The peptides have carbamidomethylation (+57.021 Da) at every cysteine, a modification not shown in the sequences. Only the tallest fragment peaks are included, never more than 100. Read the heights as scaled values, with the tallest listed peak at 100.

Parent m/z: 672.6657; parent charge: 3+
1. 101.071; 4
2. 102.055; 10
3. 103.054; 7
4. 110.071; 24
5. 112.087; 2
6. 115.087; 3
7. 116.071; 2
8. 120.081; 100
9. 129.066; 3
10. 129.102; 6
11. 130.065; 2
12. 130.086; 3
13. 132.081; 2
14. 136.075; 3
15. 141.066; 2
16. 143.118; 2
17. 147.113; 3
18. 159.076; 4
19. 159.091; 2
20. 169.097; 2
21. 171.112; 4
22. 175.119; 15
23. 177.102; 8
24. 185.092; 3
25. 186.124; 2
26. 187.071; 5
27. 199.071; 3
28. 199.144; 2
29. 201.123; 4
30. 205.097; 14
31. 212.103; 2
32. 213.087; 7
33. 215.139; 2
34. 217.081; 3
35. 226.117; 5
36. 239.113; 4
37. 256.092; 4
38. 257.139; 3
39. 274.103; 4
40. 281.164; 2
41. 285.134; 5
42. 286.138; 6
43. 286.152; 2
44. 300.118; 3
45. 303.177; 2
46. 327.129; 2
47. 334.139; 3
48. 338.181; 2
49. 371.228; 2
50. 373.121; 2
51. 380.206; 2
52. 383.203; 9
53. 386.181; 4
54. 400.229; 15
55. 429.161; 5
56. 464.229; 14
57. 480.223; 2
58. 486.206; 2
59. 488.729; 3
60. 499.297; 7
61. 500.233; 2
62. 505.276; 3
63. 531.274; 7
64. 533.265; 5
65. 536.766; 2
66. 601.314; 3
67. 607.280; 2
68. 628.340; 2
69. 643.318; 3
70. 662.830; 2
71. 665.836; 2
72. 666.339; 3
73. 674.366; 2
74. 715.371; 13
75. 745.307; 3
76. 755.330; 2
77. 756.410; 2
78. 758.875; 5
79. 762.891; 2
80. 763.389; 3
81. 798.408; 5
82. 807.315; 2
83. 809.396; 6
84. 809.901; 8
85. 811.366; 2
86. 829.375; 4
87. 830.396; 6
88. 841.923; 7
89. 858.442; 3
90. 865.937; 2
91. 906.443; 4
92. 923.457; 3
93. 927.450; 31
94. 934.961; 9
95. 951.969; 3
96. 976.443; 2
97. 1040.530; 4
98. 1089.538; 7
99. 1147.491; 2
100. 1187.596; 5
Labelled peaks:
imm. Q 101.071
imm. E 102.055
imm. H 110.071
imm. R-NH3 112.087
imm. F 120.081
int(SA-H2O) 141.066
int(AV-CO) 143.118
int(SA) 159.076
int(AV) 171.112
y1 175.119
a2 177.102
int(PD-CO) 185.092
int(GE) 187.071
int(ES-H2O) 199.071
int(VT) 201.123
b2 205.097
int(PD) 213.087
int(ES) 217.081
int(PQ) 226.117
int(TH) 239.113
int(GES-H2O) 256.092
int(HF-CO) 257.139
int(GES) 274.103
int(HF) 285.134
y2-NH3 286.152
int(PDS) 300.118
y2 303.177
b3 334.139
int(VTH) 338.181
y3-NH3 383.203
int(THF) 386.181
y3 400.229
int(PDSE) 429.161
y8++ 464.229
b9++ 488.729
y4 499.297
y5 628.340
y11++ 662.830
y6 715.371
y13++ 762.891
y13++ iso1 763.389
y14++ 798.408
b8-H2O 811.366
b8 829.375
y7 830.396
y15++ 841.923
y16++ 906.443
y8 927.450
y17++ 934.961
b9 976.443
y9 1040.530
b10 1089.538
y10 1187.596
Shortlist:
- FGESAVTHFLPDSEVPQR [99%]
Formula: C90H134N24O29
Mass error: +0.2 ppm
Bonds covered: 16 of 17
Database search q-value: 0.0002
Precursor neutral mass: 2014.975 Da
Residues the ladder does not order: V6-T7

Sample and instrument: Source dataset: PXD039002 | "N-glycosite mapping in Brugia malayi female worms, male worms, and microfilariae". Source organism: Brugia malayi. Recorded for this sample: material: whole worms; time: adult male; treatment: PNGase F deglycosylation in 18O water; extract: total tryptic peptides (no enrichment). Peptides were produced with trypsin as the protease. Mass spectrometer used: Q Exactive.